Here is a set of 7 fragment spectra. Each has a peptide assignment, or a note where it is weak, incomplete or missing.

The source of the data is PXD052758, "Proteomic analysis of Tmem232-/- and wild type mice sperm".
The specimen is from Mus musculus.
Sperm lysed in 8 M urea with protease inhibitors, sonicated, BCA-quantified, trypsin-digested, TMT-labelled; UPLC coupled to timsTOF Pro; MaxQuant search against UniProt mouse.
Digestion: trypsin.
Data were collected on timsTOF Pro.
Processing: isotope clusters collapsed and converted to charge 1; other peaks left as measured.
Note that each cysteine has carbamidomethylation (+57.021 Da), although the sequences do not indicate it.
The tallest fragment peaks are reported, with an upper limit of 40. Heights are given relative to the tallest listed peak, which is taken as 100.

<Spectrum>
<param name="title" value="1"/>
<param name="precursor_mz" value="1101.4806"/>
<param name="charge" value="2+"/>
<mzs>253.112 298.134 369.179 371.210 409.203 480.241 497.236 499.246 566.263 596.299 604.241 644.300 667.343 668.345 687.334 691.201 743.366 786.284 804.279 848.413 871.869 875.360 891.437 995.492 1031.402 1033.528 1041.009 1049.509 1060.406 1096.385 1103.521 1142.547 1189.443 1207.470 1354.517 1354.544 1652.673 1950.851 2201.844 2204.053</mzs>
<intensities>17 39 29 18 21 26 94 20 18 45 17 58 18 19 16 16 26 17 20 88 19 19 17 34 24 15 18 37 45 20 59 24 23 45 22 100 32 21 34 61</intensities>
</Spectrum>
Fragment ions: 480.24 -> y4 | 848.41 -> y8 | 995.49 -> y9 +F | 1142.55 -> y10 +F | 804.28 -> b8 | 1060.41 -> b11 +AGQ | 1207.47 -> b12 +F | 1354.54 -> b13 +F | 786.28 -> b8-H2O | 1189.44 -> b12-H2O | 369.18 -> int(PEAA) | 497.24 -> int(PEAAQ)
Possible peptides:
1) LCGGDDDAAGQFFPEAAQVAY (fairly confident)
Modified residues: only the fixed ones | Calculated monoisotopic mass: 2200.9371 Da | Cleavages seen: 5 of 20 | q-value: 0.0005 | Peptide ends: one end was not made by the enzyme

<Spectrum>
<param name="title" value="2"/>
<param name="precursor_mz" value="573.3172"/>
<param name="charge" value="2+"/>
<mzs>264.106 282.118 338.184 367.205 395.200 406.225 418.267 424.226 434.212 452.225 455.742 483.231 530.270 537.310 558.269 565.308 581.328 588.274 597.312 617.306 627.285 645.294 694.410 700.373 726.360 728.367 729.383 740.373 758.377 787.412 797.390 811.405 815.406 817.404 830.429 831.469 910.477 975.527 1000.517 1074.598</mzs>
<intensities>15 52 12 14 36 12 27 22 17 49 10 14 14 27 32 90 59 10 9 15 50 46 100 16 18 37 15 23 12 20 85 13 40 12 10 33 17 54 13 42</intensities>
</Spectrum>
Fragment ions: 418.27 -> y4 | 581.33 -> y5 +Y | 694.41 -> y6 +I | 831.47 -> y7 +H | 975.53 -> y9 +GS | 1074.60 -> y10 +V | 452.23 -> b5 | 565.31 -> b6 +I | 728.37 -> b7 +Y | 815.41 -> b8 +S | 434.21 -> b5-H2O | 797.39 -> b8-H2O | 910.48 -> b9-H2O | 455.74 -> b9-H2O 2+ | 537.31 -> a6 | 700.37 -> a7 | 787.41 -> a8 | 282.12 -> int(GSH) | 338.18 -> int(SHI)
Possible peptides:
1) AVGSHIYSIAK (confident)
Modified residues: none | Calculated monoisotopic mass: 1144.6241 Da | Cleavages seen: 7 of 10 | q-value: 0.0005 | Peptide ends: one end was not made by the enzyme

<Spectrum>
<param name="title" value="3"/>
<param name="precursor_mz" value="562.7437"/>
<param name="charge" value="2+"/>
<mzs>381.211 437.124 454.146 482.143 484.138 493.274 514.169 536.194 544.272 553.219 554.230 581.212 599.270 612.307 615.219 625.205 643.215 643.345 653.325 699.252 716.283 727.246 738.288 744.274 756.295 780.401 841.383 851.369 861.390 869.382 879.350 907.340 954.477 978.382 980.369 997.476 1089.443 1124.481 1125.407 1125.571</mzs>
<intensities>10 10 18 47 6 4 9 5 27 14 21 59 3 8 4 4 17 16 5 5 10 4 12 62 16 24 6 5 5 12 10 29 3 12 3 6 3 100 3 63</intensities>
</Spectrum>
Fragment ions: 381.21 -> y3 +YAK | 544.27 -> y4 +Y | 643.35 -> y5 +V | 780.40 -> y6 +H | 482.14 -> b4 | 581.21 -> b5 +V | 744.27 -> b6 +Y | 907.34 -> b7 +Y | 978.38 -> b8 +A | 727.25 -> b6-NH3 | 454.15 -> a4 | 553.22 -> a5 | 716.28 -> a6 | 554.23 -> precursor-NH3 2+ | 1124.48 -> precursor
Possible peptides:
1) CSN(-nh3)HVYYAK (leaning)

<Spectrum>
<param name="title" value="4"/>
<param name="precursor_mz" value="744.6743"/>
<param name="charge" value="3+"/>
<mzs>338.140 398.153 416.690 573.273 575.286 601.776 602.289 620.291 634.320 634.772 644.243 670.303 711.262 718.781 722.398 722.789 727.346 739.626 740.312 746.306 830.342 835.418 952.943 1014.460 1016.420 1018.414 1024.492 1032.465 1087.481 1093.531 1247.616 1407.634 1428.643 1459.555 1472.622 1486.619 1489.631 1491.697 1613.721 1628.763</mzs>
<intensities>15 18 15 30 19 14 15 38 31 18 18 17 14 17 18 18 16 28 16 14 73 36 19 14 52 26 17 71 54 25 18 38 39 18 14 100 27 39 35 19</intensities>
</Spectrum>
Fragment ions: 670.30 -> y5 | 830.34 -> y6 +C | 1016.42 -> y7 +W | 1087.48 -> y8 +A | 620.29 -> b5 | 416.69 -> b7 2+ +PN(deam) | 1032.47 -> b9 +AE | 573.27 -> b10 2+ +L | 602.29 -> b5-H2O | 1014.46 -> b9-H2O
Possible peptides:
1) EAQKYPN(deam)AELAWCQEEHK (fairly confident)
Modified residues: deamidation on N7 | Calculated monoisotopic mass: 2230.9953 Da | Cleavages seen: 7 of 17 | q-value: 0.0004

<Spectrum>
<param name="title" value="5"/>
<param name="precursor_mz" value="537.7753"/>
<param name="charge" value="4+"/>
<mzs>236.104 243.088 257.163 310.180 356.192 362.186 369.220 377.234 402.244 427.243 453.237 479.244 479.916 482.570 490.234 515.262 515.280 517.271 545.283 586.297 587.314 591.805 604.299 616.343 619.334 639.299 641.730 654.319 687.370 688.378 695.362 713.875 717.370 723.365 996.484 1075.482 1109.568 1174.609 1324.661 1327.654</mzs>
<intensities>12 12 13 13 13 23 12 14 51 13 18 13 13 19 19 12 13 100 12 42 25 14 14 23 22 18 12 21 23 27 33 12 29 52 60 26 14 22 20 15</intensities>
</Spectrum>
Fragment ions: 402.24 -> y4 | 517.27 -> y5 +N(deam) | 616.34 -> y6 +V | 687.37 -> y7 +A | 545.28 -> y16 3+ | 515.28 -> b4 | 723.37 -> b6 +AH | 362.19 -> b6 2+ | 996.48 -> b8 +LC | 1109.57 -> b9 +I | 1324.66 -> b12 +AGS | 490.23 -> b8-NH3 2+ | 654.32 -> b12-NH3 2+
Possible peptides:
1) RINMAHLCIAGSHAVN(deam)GVAR (fairly confident)
Modified residues: deamidation on N16 | Calculated monoisotopic mass: 2147.0840 Da | Cleavages seen: 9 of 19 | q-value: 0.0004

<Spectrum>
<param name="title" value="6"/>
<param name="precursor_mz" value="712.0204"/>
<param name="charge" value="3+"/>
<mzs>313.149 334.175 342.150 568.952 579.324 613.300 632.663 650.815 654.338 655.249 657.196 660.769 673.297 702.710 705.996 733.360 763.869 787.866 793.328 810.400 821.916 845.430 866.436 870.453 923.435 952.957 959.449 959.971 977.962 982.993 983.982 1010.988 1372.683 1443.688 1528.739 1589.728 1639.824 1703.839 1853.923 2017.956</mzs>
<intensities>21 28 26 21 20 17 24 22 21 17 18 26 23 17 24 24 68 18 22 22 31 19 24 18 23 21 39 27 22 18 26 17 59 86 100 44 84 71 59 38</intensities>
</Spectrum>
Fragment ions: 579.32 -> y5 | 613.30 -> y10 2+ | 1372.68 -> y11 +F | 1443.69 -> y12 +A | 1703.84 -> y14 +IM(ox) | 959.45 -> y16 2+ +DV | 1639.82 -> y14-CH4SO | 1853.92 -> y16-CH4SO | 334.18 -> int(GYL)
Possible peptides:
1) ITDVIM(ox)AFQAMCRGYLAR isolated at M+2 (leaning)

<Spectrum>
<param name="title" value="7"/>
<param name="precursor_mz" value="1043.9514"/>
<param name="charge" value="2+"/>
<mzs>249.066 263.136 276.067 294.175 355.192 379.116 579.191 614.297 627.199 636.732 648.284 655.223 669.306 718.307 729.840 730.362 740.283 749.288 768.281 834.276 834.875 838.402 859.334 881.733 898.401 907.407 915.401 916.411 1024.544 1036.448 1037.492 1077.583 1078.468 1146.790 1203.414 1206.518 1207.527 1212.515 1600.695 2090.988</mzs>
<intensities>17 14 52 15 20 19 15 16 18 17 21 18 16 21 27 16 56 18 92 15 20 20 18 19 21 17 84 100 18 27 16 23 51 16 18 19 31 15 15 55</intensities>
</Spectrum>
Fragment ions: 294.18 -> y2 +FK | 915.40 -> y7 | 1078.47 -> y8 +Y | 1206.52 -> y9 +Q | 907.41 -> y14 2+ | 768.28 -> b6 | 898.40 -> y14-H2O 2+
Possible peptides:
1) ICDTN(deam)YIQYPNYCSFK (leaning)
2) ICDTNYIQYPNYCSFK isolated at M+1 (doubtful)